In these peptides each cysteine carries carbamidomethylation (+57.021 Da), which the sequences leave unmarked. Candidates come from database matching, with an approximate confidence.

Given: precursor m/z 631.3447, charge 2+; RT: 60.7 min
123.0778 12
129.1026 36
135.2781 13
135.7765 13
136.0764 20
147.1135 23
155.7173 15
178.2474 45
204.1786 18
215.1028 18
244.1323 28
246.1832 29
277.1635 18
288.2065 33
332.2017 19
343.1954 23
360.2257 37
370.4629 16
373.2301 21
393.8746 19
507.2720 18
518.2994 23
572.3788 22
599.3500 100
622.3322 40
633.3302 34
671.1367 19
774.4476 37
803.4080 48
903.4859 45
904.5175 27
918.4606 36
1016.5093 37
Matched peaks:
147.1135 → y1
246.1832 → y2
360.2257 → y3
572.3788 → y5
244.1323 → b2
343.1954 → b3
803.4080 → b7
1016.5093 → b9
129.1026 → y1-H2O
599.3500 → prec-CH4SO++
622.3322 → prec-H2O++
Top candidate: KDVM[Oxidation]EAIVNVK
P(correct): 99%
Also possible: n/a
Chemical formula: C54H96N14O18S; Calculated monoisotopic mass: 1260.6748 Da; Precursor mass error: +0.1 ppm; Explained intensity: 45%; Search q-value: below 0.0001; Protein: Troponin I 2 (unc-27, Q9GYF1); Residues: 179-189; Measured neutral mass: 1260.675 Da

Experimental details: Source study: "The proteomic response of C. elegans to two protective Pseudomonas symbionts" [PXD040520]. Organism: Caenorhabditis elegans. Experimental condition: material: whole body; genotype: wild type; treatment: Pseudomonas lurida MYb11; time: 12 h post L4 (young adult); medium: peptone-free medium plates. The protease here was trypsin. Instrument: Orbitrap Fusion Lumos; fragmentation: HCD.